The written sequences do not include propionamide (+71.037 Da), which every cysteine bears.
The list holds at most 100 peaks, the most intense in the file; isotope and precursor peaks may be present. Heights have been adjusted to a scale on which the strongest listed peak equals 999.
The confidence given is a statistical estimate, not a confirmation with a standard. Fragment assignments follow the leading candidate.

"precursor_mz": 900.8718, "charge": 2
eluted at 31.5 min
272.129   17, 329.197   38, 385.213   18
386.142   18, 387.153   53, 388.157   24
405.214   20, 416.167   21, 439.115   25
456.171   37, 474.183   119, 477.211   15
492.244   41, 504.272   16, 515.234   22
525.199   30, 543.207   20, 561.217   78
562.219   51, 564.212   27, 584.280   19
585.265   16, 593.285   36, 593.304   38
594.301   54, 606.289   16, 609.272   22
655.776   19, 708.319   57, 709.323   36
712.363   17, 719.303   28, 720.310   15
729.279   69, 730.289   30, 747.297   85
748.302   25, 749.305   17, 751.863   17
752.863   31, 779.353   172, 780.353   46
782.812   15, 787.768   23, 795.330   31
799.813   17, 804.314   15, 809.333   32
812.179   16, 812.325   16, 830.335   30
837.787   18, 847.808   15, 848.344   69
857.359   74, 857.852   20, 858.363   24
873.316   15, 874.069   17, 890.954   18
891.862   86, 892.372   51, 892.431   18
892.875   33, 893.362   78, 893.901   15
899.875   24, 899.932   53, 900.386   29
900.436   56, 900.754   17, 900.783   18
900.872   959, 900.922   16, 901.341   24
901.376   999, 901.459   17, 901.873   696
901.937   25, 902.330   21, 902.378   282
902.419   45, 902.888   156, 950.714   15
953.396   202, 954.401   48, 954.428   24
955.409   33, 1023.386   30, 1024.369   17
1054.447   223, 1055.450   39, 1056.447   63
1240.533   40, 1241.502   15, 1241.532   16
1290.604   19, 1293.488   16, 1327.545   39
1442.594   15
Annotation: b3 = 272.129, int PSSD = 387.153, int PSSD+i = 388.157, y3 = 405.214, b5-H2O = 456.171, b5 = 474.183, y8^2 = 477.211, y4 = 492.244, b6-H2O = 543.207, b6 = 561.217, b6+i = 562.219, y5 = 593.285, y11-NH3^2 = 655.776, y6 = 708.319, y6+i = 709.323, a7 = 719.303, a7+i = 720.310, b7-H2O = 729.279, b7-H2O+i = 730.289, b7 = 747.297, b7+i = 748.302, b7+2i = 749.305, y7 = 779.353, y7+i = 780.353, y14-H2O^2 = 799.813, b8-H2O = 830.335, b8 = 848.344, y15^2 = 857.359, precursor-H2O^2 = 891.862, precursor^2 = 900.872, precursor^2+i = 901.376, precursor^2+2i = 901.873, precursor^2+3i = 902.378, y8 = 953.396, y8+i = 954.401, y8+2i = 955.409, y9 = 1054.447, y9+i = 1055.450, y10 = 1240.533, y10+i = 1241.532, y11 = 1327.545, y12 = 1442.594
Suggested sequence: SPSSDSWTCADTSTER, 99%
Calculated mass: 1799.7268 Da; Mass error: +1.2 ppm; Explained intensity: 76%; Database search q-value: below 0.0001; Taxon: Homo sapiens; Measured neutral mass: 1799.729 Da

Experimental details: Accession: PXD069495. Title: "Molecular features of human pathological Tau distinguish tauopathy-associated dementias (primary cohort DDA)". Biological source: Homo sapiens. Sample conditions: material: cerebral cortex; clinical group: chronic traumatic encephalopathy; extract: sarkosyl-insoluble fraction. The enzyme used for digestion was trypsin. Recorded on timsTOF Pro.